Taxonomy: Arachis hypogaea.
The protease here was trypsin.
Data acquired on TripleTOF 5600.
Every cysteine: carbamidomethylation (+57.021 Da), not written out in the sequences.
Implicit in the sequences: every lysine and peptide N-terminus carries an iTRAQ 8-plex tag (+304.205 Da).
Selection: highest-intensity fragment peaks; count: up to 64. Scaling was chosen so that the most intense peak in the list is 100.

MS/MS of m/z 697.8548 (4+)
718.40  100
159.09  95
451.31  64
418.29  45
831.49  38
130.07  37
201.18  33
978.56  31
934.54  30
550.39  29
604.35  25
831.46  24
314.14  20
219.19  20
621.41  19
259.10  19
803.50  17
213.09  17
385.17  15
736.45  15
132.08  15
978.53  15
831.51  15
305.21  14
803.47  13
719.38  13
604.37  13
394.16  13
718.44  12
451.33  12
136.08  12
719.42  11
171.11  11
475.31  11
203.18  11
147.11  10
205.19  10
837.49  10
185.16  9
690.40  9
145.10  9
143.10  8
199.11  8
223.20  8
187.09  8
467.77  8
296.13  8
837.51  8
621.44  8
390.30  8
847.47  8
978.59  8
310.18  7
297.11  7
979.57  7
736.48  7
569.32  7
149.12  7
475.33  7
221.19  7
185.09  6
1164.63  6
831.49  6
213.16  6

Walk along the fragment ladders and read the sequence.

Precursor m/z 697.8548 at 4+ works out to 2787.390 Da neutral mass.

Starting from water plus a proton (19.018), the y series reads from the C-terminus:
y1 451.31: +432.29 = K(+304.21)
y2 550.39: +99.08 = V
y3 621.41: +71.02 = A
y4 736.45: +115.04 = D
y5 837.49: +101.04 = T
y6 934.54: +97.05 = P
From the last y ion to the intact peptide (MH+): 1853.86 = a gap, left open

Stepping through the b ions from the N-terminus, beginning from a proton (1.007):
b1 418.29: +417.28 = L/I with the terminal +304.21
b2 475.31: +57.02 = G
b3 604.35: +129.04 = E
b4 718.40: +114.05 = N
b5 831.49: +113.09 = L/I
b6 978.56: +147.07 = F
b7 1164.63: +186.07 = W

Between the cleavages of b 1164.63 and y 934.54, by the precursor mass: 690.23 = a gap, left open

What the steps support is LGENLFW(690.23 Da)PTDAVK; they leave the rest open. L is written for L/I.

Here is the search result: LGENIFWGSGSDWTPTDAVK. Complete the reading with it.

- GSGSDWT: calculated 690.261, observed 690.23
Total: 2787.433 Da calculated, 2787.390 Da from the precursor.

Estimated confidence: 99%
Ion assignments: 718.40 [b4], 159.09 [imm. W], 451.31 [y1], 418.29 [b1], 978.56 [b6], 934.54 [y6], 550.39 [y2], 604.35 [b3], 621.41 [y3], 385.17 [internal PTDA], 736.45 [y4], 305.21 [intact tag], 718.44 [y4-H2O], 719.42 [y4-NH3], 475.31 [b2], 837.49 [y5], 690.40 [a4], 199.11 [internal TP], 467.77 [y6^2], 390.30 [a1], 1164.63 [b7], 831.49 [b5]